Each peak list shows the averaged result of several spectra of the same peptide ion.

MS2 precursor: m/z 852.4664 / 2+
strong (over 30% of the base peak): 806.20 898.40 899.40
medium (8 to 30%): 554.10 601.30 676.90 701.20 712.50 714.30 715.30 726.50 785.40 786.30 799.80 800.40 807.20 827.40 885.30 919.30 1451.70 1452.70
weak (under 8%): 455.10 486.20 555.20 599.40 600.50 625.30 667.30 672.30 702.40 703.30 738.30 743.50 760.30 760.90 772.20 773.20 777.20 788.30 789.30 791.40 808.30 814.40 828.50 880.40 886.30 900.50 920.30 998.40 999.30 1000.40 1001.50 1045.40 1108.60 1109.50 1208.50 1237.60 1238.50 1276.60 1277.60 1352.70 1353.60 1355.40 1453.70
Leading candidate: AIDKPFLLPIEDVFS
Match confidence: 99%
Molecular formula: C82H126N16O23
Calculated monoisotopic mass: 1702.9182 Da
Share of listed intensity explained: 65%
Bond coverage: 10 of 14
Stretches of unproven order: A1-I2, D3-K4, P5-F6, P9-I10
Labelled peaks: 672.30 b6 | 676.90 b12++ | 726.50 b13++ | 760.30 y13++ | 785.40 b7 | 788.30 y7-H2O | 789.30 y7-H2O isotope | 799.80 b14++ | 806.20 y7 | 807.20 y7 isotope | 880.40 b8-H2O | 898.40 b8 | 899.40 b8 isotope | 919.30 y8 | 920.30 y8 isotope | 1108.60 b10 | 1109.50 b10 isotope | 1237.60 b11 | 1238.50 b11 isotope | 1276.60 y11 | 1277.60 y11 isotope | 1352.70 b12 | 1353.60 b12 isotope | 1451.70 b13 | 1452.70 b13 isotope

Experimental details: The specimen is from Escherichia coli. Precursor fragmentation: CID. Fragment m/z values are accurate only to about 0.5.